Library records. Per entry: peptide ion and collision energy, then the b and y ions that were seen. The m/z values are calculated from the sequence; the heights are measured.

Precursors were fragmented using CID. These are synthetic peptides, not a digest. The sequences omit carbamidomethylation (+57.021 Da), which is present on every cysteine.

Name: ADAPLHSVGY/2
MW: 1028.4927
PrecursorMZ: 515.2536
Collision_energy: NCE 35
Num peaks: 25
182.0812 254 y1
187.0713 145 b2
239.1026 671 y2
258.1085 209 b3
303.1557 2 b6^2+
338.1711 21 y3
338.1767 21 y6^2+
346.6718 5 b7^2+
355.1612 18 b4
386.7030 443 y7^2+
396.2060 13 b8^2+
422.2216 999 y8^2+
424.7167 99 b9^2+
425.2031 65 y4
468.2453 43 b5
479.7351 50 y9^2+
562.2620 112 y5
605.3042 131 b6
675.3461 61 y6
692.3362 34 b7
772.3988 972 y7
791.4046 919 b8
843.4359 275 y8
848.4261 445 b9
958.4629 18 y9

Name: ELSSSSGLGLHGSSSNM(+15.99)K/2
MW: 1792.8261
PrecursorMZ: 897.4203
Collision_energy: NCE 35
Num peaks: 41
294.1482 35 y2
330.1660 25 b3
408.1911 63 y3
417.1980 26 b4
495.2232 92 y4
504.2300 23 b5
517.2402 25 y10^2+
563.2804 17 b12^2+
582.2552 171 y5
591.2620 35 b6
602.2930 67 y12^2+
645.8090 130 y13^2+
648.2835 41 b7
650.3124 23 b14^2+
669.2872 167 y6
689.3250 211 y14^2+
726.3087 999 y7
732.8410 392 y15^2+
750.8499 38 b16^2+
761.3676 114 b8
776.3570 800 y16^2+
818.3890 74 b9
824.3676 100 b17^2+
832.8990 430 y17^2+
863.3676 891 y8
931.4731 109 b10
976.4517 224 y9
1033.4731 948 y10
1068.5320 691 b11
1125.5535 142 b12
1146.5571 165 y11
1203.5786 352 y12
1212.5854 168 b13
1290.6107 227 y13
1299.6176 99 b14
1377.6427 92 y14
1386.6495 69 b15
1464.6747 44 y15
1500.6925 77 b16
1551.7068 34 y16
1647.7279 35 b17

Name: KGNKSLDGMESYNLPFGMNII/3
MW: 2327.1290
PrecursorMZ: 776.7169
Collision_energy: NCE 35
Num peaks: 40
245.1860 20 y2
258.1505 5 b5^2+
300.1666 10 b3
359.2289 22 y3
372.2060 23 b7^2+
428.2616 18 b4
466.2369 20 b9^2+
490.2694 16 y4
515.2936 21 b5
530.7582 63 b10^2+
547.2908 67 y5
574.2742 40 b11^2+
628.3777 40 b6
655.8059 78 b12^2+
694.3593 65 y6
712.8274 122 b13^2+
743.4046 73 b7
769.3694 84 b14^2+
791.4120 138 y7
800.4261 34 b8
817.8958 21 b15^2+
891.4300 151 b16^2+
904.4961 53 y8
919.9407 111 b17^2+
931.4666 30 b9
985.4609 315 b18^2+
1014.9921 13 y18^2+
1018.5390 43 y9
1042.4824 999 b19^2+
1060.5092 18 b10
1072.0135 8 y19^2+
1099.0244 595 b20^2+
1100.5243 368 y20^2+
1147.5413 10 b11
1181.6023 11 y10
1268.6344 9 y11
1310.6045 33 b12
1397.6770 6 y12
1424.6475 18 b13
1537.7316 1 b14

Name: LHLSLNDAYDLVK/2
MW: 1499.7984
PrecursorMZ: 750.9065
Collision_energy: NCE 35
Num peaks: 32
246.1812 16 y2
251.1503 443 b2
359.2653 49 y3
364.2343 384 b3
397.2138 2 b7^2+
412.2134 1 y7^2+
451.2664 54 b4
469.2349 1 y8^2+
474.2922 50 y4
514.2640 3 b9^2+
564.3504 107 b5
569.2930 1 y10^2+
571.7775 27 b10^2+
625.8350 12 y11^2+
628.3195 37 b11^2+
637.3555 87 y5
677.8537 19 b12^2+
678.3933 61 b6
694.3644 390 y12^2+
708.3926 134 y6
793.4203 84 b7
823.4196 87 y7
864.4574 45 b8
937.4625 319 y8
1027.5208 60 b9
1050.5466 182 y9
1137.5786 773 y10
1142.5476 101 b10
1250.6627 999 y11
1255.6317 68 b11
1354.7002 81 b12
1387.7216 1 y12

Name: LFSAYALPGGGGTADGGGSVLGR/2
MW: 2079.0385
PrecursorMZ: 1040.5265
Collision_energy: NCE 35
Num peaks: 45
345.2245 4 y3
348.1918 1 b3
419.2289 10 b4
444.2929 3 y4
495.2542 10 y11^2+
531.3250 3 y5
582.2922 7 b5
588.3464 4 y6
609.2971 1 y15^2+
645.3679 5 y7
653.3293 36 b6
657.8235 22 y16^2+
702.3893 54 y8
714.3655 13 y17^2+
766.4134 132 b7
817.4163 12 y9
831.4157 12 y19^2+
863.4662 7 b8
866.9343 9 y20^2+
888.4534 12 y10
910.4503 6 y21^2+
920.4876 6 b9
977.5091 10 b10
983.9845 7 y22^2+
989.5010 7 y11
1046.5225 10 y12
1091.5520 5 b12
1103.5439 18 y13
1160.5654 17 y14
1192.5997 6 b13
1217.5869 25 y15
1263.6368 8 b14
1314.6396 999 y16
1378.6637 28 b15
1427.7238 127 y17
1435.6852 2 b16
1492.7067 4 b17
1498.7609 80 y18
1549.7281 5 b18
1636.7601 3 b19
1661.8242 28 y19
1735.8286 11 b20
1819.8933 3 y21
1848.9126 18 b21
1905.9341 4 b22

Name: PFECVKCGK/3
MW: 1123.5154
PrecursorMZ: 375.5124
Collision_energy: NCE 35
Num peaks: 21
147.1128 13 y1
182.5861 1 y3^2+
204.1343 7 y2
245.1284 48 b2
246.6336 11 y4^2+
296.1678 12 y5^2+
364.1649 110 y3
374.1711 1 b3
376.1831 1 y6^2+
381.1862 2 b6^2+
440.7044 203 y7^2+
461.2015 14 b7^2+
489.7122 39 b8^2+
492.2599 51 y4
514.2386 999 y8^2+
534.2017 35 b4
591.3283 18 y5
633.2701 17 b5
751.3589 32 y6
761.3651 6 b6
880.4016 1 y7

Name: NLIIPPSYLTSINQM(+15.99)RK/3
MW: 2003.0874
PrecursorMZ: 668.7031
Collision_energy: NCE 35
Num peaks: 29
228.1343 66 b2
303.2139 4 y2
341.2183 269 b3
403.2211 4 y6^2+
446.7371 8 y7^2+
450.2493 2 y3
454.3024 84 b4
497.2609 22 y8^2+
551.3552 29 b5
578.3079 12 y4
635.3347 23 y10^2+
648.4079 36 b6
692.3508 13 y5
727.3770 24 y12^2+
735.4399 7 b7
775.9034 656 y13^2+
805.4349 1 y6
832.4454 999 y14^2+
888.9875 978 y15^2+
892.4669 45 y7
898.5033 4 b8
929.4982 13 b16^2+
993.5146 8 y8
1011.5873 5 b9
1106.5986 4 y9
1112.6350 12 b10
1199.6670 3 b11
1269.6620 2 y10
1701.8881 2 b15

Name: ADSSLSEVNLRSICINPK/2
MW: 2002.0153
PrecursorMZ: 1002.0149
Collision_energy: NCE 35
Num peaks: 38
358.2085 48 y3
361.1354 4 b4
471.2926 18 y4
474.2195 10 b5
561.2515 5 b6
630.3149 8 b12^2+
631.3232 75 y5
657.3715 34 y11^2+
690.2941 19 b7
721.8928 15 y12^2+
744.4073 29 y6
765.4089 47 y13^2+
766.8723 18 b14^2+
789.3625 11 b8
821.9509 30 y14^2+
823.4143 9 b15^2+
831.4393 56 y7
865.4669 28 y15^2+
880.4358 19 b16^2+
903.4054 10 b9
908.9829 999 y16^2+
966.4964 30 y17^2+
987.5404 71 y8
1016.4895 16 b10
1100.6245 41 y9
1172.5906 72 b11
1214.6674 74 y10
1259.6227 27 b12
1313.7358 53 y11
1372.7067 113 b13
1442.7784 41 y12
1529.8104 42 y13
1532.7373 43 b14
1642.8945 4 y14
1645.8214 129 b15
1729.9265 1 y15
1759.8644 317 b16
1856.9171 2 b17

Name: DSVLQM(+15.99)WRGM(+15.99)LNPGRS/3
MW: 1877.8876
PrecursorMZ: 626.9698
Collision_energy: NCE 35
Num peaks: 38
203.0663 18 b2
208.6162 4 y4^2+
262.1510 4 y2
302.1347 98 b3
319.1725 8 y3
322.1797 9 y6^2+
415.2187 96 b4
416.2252 150 y4
424.2082 16 y8^2+
502.2587 170 y9^2+
516.7502 78 b8^2+
530.2681 112 y5
543.2773 72 b5
545.2609 56 b9^2+
595.2984 300 y10^2+
618.7786 23 b10^2+
643.3522 61 y6
668.8161 280 y11^2+
675.3207 98 b11^2+
690.3127 94 b6
732.8454 671 y12^2+
780.8685 35 b13^2+
789.3874 999 y13^2+
790.3876 199 y7
809.3793 28 b14^2+
838.9216 111 y14^2+
847.4091 128 y8
876.3920 46 b7
882.4376 16 y15^2+
887.4298 141 b15^2+
1003.5102 4 y9
1032.4932 18 b8
1089.5146 6 b9
1189.5895 1 y10
1236.5500 3 b10
1349.6340 2 b11
1463.6770 1 b12
1464.6835 1 y12

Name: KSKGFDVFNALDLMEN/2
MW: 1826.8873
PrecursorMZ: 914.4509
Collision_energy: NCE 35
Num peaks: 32
262.1034 15 y2
344.2292 92 b3
393.1439 125 y3
401.2507 55 b4
455.2451 18 b8^2+
506.2279 155 y4
512.2665 102 b9^2+
548.3191 197 b5
604.3271 56 b11^2+
621.2549 75 y5
663.3461 627 b6
718.3826 293 b13^2+
734.3389 219 y6
762.4145 618 b7
805.3760 310 y7
848.4242 999 b15^2+
850.4034 576 y15^2+
909.4828 9 b8
919.4189 36 y8
1023.5258 332 b9
1066.4874 175 y9
1094.5629 274 b10
1165.5558 151 y10
1207.6470 520 b11
1280.5828 123 y11
1322.6740 671 b12
1427.6511 12 y12
1435.7579 167 b13
1484.6726 45 y13
1566.7985 54 b14
1612.7676 41 y14
1699.7996 68 y15